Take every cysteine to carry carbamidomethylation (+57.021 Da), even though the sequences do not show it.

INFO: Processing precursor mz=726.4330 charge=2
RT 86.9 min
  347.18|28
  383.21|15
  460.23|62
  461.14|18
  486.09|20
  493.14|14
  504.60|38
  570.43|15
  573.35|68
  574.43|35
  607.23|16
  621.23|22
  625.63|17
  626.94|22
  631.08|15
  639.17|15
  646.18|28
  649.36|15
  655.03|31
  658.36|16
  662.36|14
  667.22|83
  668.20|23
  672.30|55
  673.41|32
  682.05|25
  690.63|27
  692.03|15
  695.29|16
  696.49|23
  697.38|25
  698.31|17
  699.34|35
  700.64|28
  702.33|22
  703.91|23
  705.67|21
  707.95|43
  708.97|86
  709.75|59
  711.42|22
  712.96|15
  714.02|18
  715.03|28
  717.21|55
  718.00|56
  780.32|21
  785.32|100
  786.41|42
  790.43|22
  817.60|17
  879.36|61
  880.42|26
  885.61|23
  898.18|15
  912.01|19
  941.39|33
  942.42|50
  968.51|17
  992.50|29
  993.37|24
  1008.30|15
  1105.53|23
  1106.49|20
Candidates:
- [-17.0265]-QLASQGVLVILTAR (0.99)
PTMs: cyclisation to pyroglutamate on the N-terminus | Molecular formula: C65H114N18O19 | Theoretical neutral mass: 1450.8508 Da | Error: +0.5 ppm | Share of listed intensity explained: 40% | Bonds covered: 7 of 13 | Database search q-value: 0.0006 | Measured neutral mass: 1450.851 Da
Matched peaks: 347.18 y3 | 383.21 b4 | 460.23 y4 | 461.14 y4 isotope | 493.14 b5-H2O | 573.35 y5 | 667.22 b7 | 668.20 b7 isotope | 672.30 y6 | 717.21 precursor-H2O++ | 780.32 b8 | 785.32 y7 | 786.41 y7 isotope | 879.36 b9 | 880.42 b9 isotope | 941.39 y9 | 992.50 b10 | 1105.53 b11 | 1106.49 b11 isotope

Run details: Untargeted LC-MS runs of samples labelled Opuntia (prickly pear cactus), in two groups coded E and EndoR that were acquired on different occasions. For digestion, trypsin was used. Fragmented using CID. Expect fragment mass errors of up to 0.5 m/z.